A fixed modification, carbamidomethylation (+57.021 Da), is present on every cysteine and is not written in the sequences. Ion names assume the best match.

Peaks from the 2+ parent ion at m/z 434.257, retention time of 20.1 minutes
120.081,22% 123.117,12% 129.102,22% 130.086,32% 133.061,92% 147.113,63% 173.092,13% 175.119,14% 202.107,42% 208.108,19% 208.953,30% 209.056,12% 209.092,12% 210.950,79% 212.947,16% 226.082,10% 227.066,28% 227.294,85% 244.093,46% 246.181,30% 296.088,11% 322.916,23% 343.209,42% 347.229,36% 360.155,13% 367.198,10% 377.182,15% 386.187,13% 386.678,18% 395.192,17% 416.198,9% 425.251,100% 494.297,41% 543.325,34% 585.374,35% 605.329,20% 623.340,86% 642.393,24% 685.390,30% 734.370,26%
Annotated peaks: precursor-H2O++ at 425.251, y(3) at 343.209, int(PVSLP) at 494.297, y(5) at 543.325, y(6) at 642.393, b(6)-NH3 at 605.329, b(2)-H2O at 208.108, b(4)-NH3 at 395.192, y(1) at 175.119, b(2)-NH3 at 209.092
ID: QPVSLPAR
Confidence: 98%
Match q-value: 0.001
Protein's organism: Homo sapiens
Measured neutral mass: 866.499 Da
Order taken from the database: Q1-P2, S4-L5, P6-A7

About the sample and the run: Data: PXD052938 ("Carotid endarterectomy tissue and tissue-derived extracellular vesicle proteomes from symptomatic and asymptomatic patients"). Species: Homo sapiens. Proteins were cut into peptides with trypsin. Spectra were acquired by HCD fragmentation; the instrument was Orbitrap Exploris 480.